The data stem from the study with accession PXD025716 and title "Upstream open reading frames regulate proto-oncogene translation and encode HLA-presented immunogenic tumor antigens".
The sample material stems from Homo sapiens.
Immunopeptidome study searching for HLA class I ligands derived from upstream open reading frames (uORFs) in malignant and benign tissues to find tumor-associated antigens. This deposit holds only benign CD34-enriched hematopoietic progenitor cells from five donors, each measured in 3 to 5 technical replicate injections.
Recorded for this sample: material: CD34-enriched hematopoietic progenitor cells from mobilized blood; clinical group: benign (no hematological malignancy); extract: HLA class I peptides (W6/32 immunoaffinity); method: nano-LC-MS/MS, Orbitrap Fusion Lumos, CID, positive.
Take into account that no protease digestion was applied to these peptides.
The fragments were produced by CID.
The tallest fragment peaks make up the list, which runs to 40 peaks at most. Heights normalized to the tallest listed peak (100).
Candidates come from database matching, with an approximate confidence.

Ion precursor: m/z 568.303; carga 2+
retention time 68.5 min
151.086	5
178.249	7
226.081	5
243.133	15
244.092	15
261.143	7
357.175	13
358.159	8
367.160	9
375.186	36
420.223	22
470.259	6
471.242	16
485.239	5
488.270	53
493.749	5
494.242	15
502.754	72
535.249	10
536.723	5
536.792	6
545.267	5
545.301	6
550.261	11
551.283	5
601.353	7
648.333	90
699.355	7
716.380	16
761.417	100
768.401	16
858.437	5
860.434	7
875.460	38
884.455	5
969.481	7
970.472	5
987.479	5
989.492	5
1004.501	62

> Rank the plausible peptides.
KYQDILNEI (confident)

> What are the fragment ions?
761.417	b6
648.333	b5
502.754	b8 2+
1004.501	b8
488.270	y4
875.460	b7
375.186	y3
420.223	b3
716.380	y6
471.242	y4-NH3
244.092	internal-QD
494.242	b8-NH3 2+
243.133	y2-H2O
357.175	y3-H2O
535.249	b4
358.159	y3-NH3
699.355	y6-NH3
261.143	y2
601.353	y5
470.259	y4-H2O
987.479	b8-NH3
989.492	y8-H2O
858.437	b7-NH3
493.749	b8-H2O 2+
Probably mixed in: SYTRLFSNF, 2+, precursor 567.78. Ions: y3 367.160, b6 768.401, y7 884.455, b8 969.481